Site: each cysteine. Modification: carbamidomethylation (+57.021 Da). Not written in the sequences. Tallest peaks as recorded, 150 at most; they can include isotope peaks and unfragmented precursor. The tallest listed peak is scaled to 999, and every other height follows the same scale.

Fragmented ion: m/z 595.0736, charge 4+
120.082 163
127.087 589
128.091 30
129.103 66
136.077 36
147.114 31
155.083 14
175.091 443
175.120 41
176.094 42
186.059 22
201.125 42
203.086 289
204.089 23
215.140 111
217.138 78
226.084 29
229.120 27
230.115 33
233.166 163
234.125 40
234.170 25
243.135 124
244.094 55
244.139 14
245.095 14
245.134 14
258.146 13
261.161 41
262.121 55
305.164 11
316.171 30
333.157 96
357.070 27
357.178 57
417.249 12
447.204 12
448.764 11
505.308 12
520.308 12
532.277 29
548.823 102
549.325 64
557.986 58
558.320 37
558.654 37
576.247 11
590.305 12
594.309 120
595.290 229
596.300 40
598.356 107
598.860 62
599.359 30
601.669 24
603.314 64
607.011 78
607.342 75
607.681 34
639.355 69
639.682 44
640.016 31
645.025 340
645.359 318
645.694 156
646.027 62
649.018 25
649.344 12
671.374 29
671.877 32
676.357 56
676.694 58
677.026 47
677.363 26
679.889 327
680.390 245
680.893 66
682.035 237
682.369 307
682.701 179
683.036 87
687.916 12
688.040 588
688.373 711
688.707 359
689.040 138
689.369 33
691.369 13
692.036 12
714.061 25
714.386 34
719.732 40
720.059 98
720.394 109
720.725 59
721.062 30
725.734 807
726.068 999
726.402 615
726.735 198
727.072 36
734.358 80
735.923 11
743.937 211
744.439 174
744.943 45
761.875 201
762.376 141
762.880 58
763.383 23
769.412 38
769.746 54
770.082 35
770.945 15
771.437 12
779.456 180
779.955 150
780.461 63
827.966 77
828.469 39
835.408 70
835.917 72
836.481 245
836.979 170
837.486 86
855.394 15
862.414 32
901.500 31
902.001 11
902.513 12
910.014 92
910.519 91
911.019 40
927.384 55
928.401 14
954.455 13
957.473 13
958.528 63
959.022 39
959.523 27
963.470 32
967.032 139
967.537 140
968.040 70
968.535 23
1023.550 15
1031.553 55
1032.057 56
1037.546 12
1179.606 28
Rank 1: AMIENFNAKYVSLHVRKSNR [99%]
Mods: none
Error: +7.1 ppm
Marked peaks:
m/z 175.12: y1
m/z 448.76: y7++
m/z 505.31: y8++
m/z 548.82: y9++
m/z 598.36: y10++
m/z 679.89: y11++
m/z 743.94: y12++
m/z 779.46: y13++
m/z 836.48: y14++
m/z 557.99: y14+++
m/z 910.01: y15++
m/z 607.01: y15+++
m/z 967.03: y16++
m/z 645.03: y16+++
m/z 1031.55: y17++
m/z 688.04: y17+++
m/z 725.73: y18+++
m/z 769.41: y19+++
m/z 203.09: b2
m/z 316.17: b3
m/z 671.37: y11-NH3++
m/z 770.95: y13-NH3++
m/z 827.97: y14-NH3++
m/z 901.50: y15-NH3++
m/z 958.53: y16-NH3++
m/z 175.09: a2
m/z 201.13: internal SL
m/z 215.14: internal IE-CO
m/z 217.14: internal MI-CO
m/z 226.08: internal EN-H2O
m/z 234.13: internal NF-CO
m/z 243.14: internal IE
m/z 244.09: internal EN
m/z 245.13: internal MI
m/z 262.12: internal NF
m/z 333.16: internal FNA
m/z 357.18: internal IEN
m/z 447.20: internal NFNA
m/z 120.08: immonium F
m/z 136.08: immonium Y
m/z 176.09: a2 isotope
m/z 204.09: b2 isotope
m/z 244.14: internal IE isotope
m/z 245.10: internal EN isotope
m/z 549.33: y9++ isotope
m/z 558.32: y14+++ isotope
m/z 558.65: y14+++ 2nd isotope
m/z 598.86: y10++ isotope
m/z 599.36: y10++ 2nd isotope
m/z 607.34: y15+++ isotope
m/z 607.68: y15+++ 2nd isotope
m/z 645.36: y16+++ isotope
m/z 645.69: y16+++ 2nd isotope
m/z 646.03: y16+++ 3rd isotope
m/z 671.88: y11-NH3++ isotope
m/z 680.39: y11++ isotope
m/z 680.89: y11++ 2nd isotope
m/z 688.37: y17+++ isotope
m/z 688.71: y17+++ 2nd isotope
m/z 689.04: y17+++ 3rd isotope
m/z 726.07: y18+++ isotope
m/z 726.40: y18+++ 2nd isotope
m/z 726.74: y18+++ 3rd isotope
m/z 744.44: y12++ isotope
m/z 744.94: y12++ 2nd isotope
m/z 769.75: y19+++ isotope
m/z 770.08: y19+++ 2nd isotope
m/z 779.96: y13++ isotope
m/z 780.46: y13++ 2nd isotope
m/z 828.47: y14-NH3++ isotope
m/z 836.98: y14++ isotope
m/z 837.49: y14++ 2nd isotope
m/z 902.00: y15-NH3++ isotope
m/z 910.52: y15++ isotope
m/z 911.02: y15++ 2nd isotope
m/z 959.02: y16-NH3++ isotope
m/z 959.52: y16-NH3++ 2nd isotope
m/z 967.54: y16++ isotope
m/z 968.04: y16++ 2nd isotope
m/z 968.54: y16++ 3rd isotope
m/z 1032.06: y17++ isotope

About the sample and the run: The sample under study is from Homo sapiens. Proteins were subjected to digestion with trypsin. Fragmentation = HCD.